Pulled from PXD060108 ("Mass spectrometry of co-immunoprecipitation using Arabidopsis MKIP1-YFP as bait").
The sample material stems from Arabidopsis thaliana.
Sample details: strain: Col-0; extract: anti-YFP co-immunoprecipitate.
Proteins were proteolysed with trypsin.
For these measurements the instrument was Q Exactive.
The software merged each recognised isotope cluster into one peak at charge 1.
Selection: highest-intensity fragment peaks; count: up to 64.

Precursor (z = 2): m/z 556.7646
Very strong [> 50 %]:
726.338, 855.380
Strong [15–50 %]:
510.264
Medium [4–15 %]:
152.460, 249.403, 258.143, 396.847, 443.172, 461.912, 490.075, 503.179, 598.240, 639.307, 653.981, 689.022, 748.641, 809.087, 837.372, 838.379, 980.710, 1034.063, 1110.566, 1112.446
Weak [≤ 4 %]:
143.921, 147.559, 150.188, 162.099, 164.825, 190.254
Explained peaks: 510.264: y4 | 639.307: y5 +E | 726.338: y6 +S | 855.380: y7 +E | 258.143: b3 +SGL | 837.372: y7-H2O
Best candidate: SGLESETFSR
Est. probability: 90%
Not ruled out: none found
Mods: none
Formula: C46H73N13O19
Precursor mass error: +0.1 ppm
Intensity explained: 68%
Bond coverage: 4 of 9
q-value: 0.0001
Neutral mass: 1111.515 Da
Order not fixed by the main ion series: S1-L3, T7-R10